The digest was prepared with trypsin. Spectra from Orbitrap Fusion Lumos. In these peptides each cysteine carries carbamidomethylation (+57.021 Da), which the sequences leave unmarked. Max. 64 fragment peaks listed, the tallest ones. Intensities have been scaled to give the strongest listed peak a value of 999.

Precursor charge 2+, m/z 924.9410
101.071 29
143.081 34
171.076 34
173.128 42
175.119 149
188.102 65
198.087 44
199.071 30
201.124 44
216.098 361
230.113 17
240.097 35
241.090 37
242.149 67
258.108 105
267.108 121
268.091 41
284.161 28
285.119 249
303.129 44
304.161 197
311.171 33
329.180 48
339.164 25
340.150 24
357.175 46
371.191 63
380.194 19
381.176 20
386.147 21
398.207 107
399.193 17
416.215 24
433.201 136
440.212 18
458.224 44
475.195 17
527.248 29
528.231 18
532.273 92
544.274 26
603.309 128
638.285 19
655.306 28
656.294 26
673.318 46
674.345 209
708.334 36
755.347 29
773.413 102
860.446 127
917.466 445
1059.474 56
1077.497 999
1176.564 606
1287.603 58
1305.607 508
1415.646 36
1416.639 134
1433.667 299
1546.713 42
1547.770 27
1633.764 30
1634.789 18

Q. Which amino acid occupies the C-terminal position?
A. Arginine, symbol R.

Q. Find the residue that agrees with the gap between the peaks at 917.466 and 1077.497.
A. A difference of 160.031 is observed; it matches cysteine (C) with carbamidomethylation, residue mass 160.031.

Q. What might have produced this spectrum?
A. NTSLQEVCGSVAAVEER
Match confidence: confident, 99%

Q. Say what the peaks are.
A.
101.071,Q immonium
143.081,AA internal
173.128,SL-28 internal
175.119,y1
188.102,a2
198.087,b2-18
199.071,b2-17
201.124,SL internal
216.098,b2
230.113,QE-28 internal
240.097,QE-18 internal
242.149,LQ internal
258.108,QE internal
285.119,b3-18
303.129,b3
304.161,y2
311.171,SLQ-18 internal
329.180,SLQ internal
339.164,QEV-18 internal
357.175,QEV internal
371.191,LQE internal
398.207,b4-18
416.215,b4
433.201,y3
458.224,SLQE internal
527.248,b5-17
532.273,y4
544.274,b5
603.309,y5
655.306,b6-18
656.294,b6-17
673.318,b6
674.345,y6
708.334,y13-18^2+
773.413,y7
860.446,y8
917.466,y9
1077.497,y10
1176.564,y11
1287.603,y12-18
1305.607,y12
1415.646,y13-18
1416.639,y13-17
1433.667,y13